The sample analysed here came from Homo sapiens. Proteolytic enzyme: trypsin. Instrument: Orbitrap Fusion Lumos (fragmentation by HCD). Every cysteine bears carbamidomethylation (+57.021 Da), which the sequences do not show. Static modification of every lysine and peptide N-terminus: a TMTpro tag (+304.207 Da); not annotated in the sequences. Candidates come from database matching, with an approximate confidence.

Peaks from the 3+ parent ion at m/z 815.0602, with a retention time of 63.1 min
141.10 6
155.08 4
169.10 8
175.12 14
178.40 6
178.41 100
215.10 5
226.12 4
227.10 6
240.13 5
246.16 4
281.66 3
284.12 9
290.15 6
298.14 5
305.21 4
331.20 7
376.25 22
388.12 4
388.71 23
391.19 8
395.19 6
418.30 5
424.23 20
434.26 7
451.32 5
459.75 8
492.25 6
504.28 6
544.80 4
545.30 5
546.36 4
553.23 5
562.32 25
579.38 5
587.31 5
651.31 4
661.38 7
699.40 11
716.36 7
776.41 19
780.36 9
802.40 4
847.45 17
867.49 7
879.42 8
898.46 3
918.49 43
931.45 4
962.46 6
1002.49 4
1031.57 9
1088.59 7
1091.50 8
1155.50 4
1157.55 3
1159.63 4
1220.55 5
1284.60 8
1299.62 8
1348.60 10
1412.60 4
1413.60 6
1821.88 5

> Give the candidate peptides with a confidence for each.
EQVDAALGAEEM[Oxidation]VEM[Oxidation]LTDR
Conf.: 0.99

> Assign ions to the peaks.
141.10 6 unknown
155.08 4 unknown
169.10 8 unknown
175.12 14 y1
178.40 6 unknown
178.41 100 unknown
215.10 5 unknown
226.12 4 unknown
227.10 6 unknown
240.13 5 unknown
246.16 4 unknown
281.66 3 unknown
284.12 9 unknown
290.15 6 y2
298.14 5 unknown
305.21 4 intact tag
331.20 7 unknown
376.25 22 unknown
388.12 4 unknown
388.71 23 unknown
391.19 8 y3
395.19 6 unknown
418.30 5 unknown
424.23 20 unknown
434.26 7 b1
451.32 5 unknown
459.75 8 unknown
492.25 6 unknown
504.28 6 y4
544.80 4 unknown
545.30 5 unknown
546.36 4 unknown
553.23 5 unknown
562.32 25 b2
579.38 5 unknown
587.31 5 y5-CH4SO
651.31 4 y5
661.38 7 b3
699.40 11 unknown
716.36 7 y6-CH4SO
776.41 19 b4
780.36 9 y6
802.40 4 unknown
847.45 17 b5
867.49 7 unknown
879.42 8 y7
898.46 3 unknown
918.49 43 b6
931.45 4 unknown
962.46 6 y8-CH4SO
1002.49 4 unknown
1031.57 9 b7
1088.59 7 b8
1091.50 8 y9-CH4SO
1155.50 4 y9
1157.55 3 unknown
1159.63 4 b9
1220.55 5 y10-CH4SO
1284.60 8 unknown
1299.62 8 unknown
1348.60 10 y12-CH4SO
1412.60 4 y12
1413.60 6 y12 M+1
1821.88 5 unknown

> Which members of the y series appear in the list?
y1, y2, y3, y4, y5, y6, y7, y9 and y12.